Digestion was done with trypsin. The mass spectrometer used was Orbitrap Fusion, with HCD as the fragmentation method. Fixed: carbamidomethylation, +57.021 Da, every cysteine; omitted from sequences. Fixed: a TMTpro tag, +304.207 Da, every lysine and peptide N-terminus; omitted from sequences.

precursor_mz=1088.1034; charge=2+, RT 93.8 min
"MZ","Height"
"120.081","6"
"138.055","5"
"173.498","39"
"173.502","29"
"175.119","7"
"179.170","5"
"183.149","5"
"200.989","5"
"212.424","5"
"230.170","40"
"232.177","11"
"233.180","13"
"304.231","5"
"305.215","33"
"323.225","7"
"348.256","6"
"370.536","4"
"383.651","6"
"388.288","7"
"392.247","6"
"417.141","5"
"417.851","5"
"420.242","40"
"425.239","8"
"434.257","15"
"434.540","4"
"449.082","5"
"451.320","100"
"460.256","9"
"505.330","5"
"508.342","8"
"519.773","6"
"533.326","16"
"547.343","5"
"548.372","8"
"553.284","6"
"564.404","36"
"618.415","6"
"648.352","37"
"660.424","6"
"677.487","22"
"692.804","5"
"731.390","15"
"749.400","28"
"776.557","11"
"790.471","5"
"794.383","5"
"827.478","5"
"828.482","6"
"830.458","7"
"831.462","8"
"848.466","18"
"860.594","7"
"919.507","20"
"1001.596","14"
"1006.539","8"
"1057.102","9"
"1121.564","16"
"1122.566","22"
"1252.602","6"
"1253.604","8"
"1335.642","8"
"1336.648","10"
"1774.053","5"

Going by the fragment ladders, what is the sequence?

The precursor at m/z 1088.1034 with charge 2+ has a neutral mass of 2174.192 Da.

y series (read from the C-terminus; start 19.018, water plus a proton):
y1 451.320: +432.302 = K(+304.21)
y2 564.404: +113.084 = L/I
y3 677.487: +113.083 = L/I
y4 776.557: +99.070 = V
Subtracting the last y ion from MH+: 1398.64 = a gap (residues unknown)

Series: b; read from: N-terminus; start: a proton (1.007):
b1 420.242: +419.235 = D with the terminal +304.21
b2 533.326: +113.084 = L/I
b3 648.352: +115.026 = D
b4 749.400: +101.048 = T
b5 848.466: +99.066 = V
b6 919.507: +71.041 = A
b7 1006.539: +87.032 = S
b8 1121.564: +115.025 = D
b9 1252.602: +131.038 = M

From b 1252.602, y 776.557 and the neutral mass: 147.05 = M(+15.99)

The peptide comes out as DLDTVASDMM[Oxidation]VLLK, calculated mass 2174.182 Da. The steps do not tell L from I, so the letters chosen there are not shown by the ladders.

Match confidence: highly likely, 85%
Not ruled out: DLDTVASDM[Oxidation]MVLLK [less likely, 5%]
Peaks accounted for, assuming the first: 451.320 (y1); 564.404 (y2); 677.487 (y3); 776.557 (y4); 420.242 (b1); 533.326 (b2); 648.352 (b3); 749.400 (b4); 848.466 (b5); 919.507 (b6); 1006.539 (b7); 1121.564 (b8); 1252.602 (b9); 731.390 (b4-H2O); 830.458 (b5-H2O); 1335.642 (b10-CH4SO); 392.247 (a1); 505.330 (a2); 305.215 (tag ion); 831.462 (b5-H2O iso1); 1122.566 (b8 iso1); 1253.604 (b9 iso1); 1336.648 (b10-CH4SO iso1)